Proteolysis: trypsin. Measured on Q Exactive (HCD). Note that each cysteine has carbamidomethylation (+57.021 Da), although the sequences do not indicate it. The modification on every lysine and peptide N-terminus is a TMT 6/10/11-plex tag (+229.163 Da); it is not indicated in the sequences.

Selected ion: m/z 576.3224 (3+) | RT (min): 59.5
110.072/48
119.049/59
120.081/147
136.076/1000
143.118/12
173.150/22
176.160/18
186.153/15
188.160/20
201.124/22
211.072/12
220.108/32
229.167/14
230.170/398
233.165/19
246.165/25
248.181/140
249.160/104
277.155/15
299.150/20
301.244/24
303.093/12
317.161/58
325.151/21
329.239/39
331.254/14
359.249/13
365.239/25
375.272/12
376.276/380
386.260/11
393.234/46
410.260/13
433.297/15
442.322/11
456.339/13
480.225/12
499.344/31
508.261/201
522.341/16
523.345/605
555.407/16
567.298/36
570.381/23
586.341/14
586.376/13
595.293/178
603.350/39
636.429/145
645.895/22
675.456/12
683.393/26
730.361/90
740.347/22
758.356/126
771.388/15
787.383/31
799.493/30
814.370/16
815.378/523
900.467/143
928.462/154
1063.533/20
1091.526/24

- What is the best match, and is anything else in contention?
  1. YDSYGLYIFK (confidence 99%)

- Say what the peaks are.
  136.076,imm(Y)
523.345,y2
815.378,b5
230.170,whole tag
376.276,y1
508.261,b2
595.293,b3
928.462,b6
120.081,imm(F)
636.429,y3
900.467,a6
758.356,b4
249.160,LY-CO internal
730.361,a4
393.234,b1
567.298,a3
787.383,a5
799.493,y4
365.239,a1
1091.526,b7
740.347,b4-H2O
1063.533,a7
277.155,LY internal
359.249,y1-NH3

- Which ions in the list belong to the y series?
  y1, y2, y3 and y4.

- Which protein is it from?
  Histone H2B (Q27717), residues 27 to 36.

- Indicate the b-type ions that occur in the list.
  b1, b2, b3, b4, b5, b6 and b7.

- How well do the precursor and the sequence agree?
  From the calculated m/z, 576.3201, an error of +4.1 ppm follows.